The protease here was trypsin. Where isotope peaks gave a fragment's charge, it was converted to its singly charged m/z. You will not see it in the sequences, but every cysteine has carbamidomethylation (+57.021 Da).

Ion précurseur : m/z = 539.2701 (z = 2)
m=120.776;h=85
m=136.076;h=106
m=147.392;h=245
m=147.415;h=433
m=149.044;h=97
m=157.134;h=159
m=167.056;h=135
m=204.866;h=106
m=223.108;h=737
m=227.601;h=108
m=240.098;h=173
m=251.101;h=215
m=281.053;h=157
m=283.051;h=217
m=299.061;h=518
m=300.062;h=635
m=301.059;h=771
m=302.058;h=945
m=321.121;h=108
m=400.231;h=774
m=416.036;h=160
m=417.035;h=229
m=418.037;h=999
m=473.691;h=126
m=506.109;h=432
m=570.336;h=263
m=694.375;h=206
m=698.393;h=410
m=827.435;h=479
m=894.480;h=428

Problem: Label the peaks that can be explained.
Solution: 400.231 (y3), 570.336 (y5), 698.393 (y6), 827.435 (y7), 251.101 (b2), 223.108 (a2), 136.076 (imm. Y)

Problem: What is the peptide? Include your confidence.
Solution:
#1 SYEQAVPQR, probability 99%

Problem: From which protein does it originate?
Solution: Histone-lysine N-methyltransferase EHMT1 isoform X1 (LOC113494615, A0A7E5VKM2, Trichoplusia ni), residues 141 to 149.

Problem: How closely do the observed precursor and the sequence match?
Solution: The calculated m/z is 539.2698, so the error is +0.5 ppm.

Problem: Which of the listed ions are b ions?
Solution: b2.

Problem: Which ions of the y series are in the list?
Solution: y3, y5, y6 and y7.